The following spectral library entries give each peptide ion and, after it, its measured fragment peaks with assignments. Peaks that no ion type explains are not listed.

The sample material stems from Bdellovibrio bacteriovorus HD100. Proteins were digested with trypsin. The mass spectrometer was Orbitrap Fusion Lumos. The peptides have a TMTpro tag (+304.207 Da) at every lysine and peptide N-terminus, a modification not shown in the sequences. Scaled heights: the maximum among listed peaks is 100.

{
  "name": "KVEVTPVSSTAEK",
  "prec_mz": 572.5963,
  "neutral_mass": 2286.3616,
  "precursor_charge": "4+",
  "m_z": [201.09, 266.15, 281.68, 284.16, 305.21, 369.26, 418.80, 420.24, 451.32, 483.32, 532.85, 574.37, 580.36, 583.37, 631.90, 651.40, 681.44, 715.94, 724.95, 759.46, 809.99, 965.63, 1064.69, 1165.74],
  "intensity": [2, 4, 3, 6, 8, 4, 8, 3, 36, 25, 33, 37, 32, 100, 4, 17, 22, 6, 6, 6, 3, 2, 2, 2],
  "ann": ["internal-AE", "internal-PVS-H2O", "y2-H2O^2", "internal-PVS", "intact tag", "b1^2", "b2^2", "y5^2", "y1", "b3^2", "b4^2", "b5-H2O^2", "y2", "b5^2", "b6^2", "y3", "b7^2", "b8-H2O^2", "b8^2", "b9-H2O^2", "b10-H2O^2", "b3", "b4", "b5"]
}
Certainty: 0.99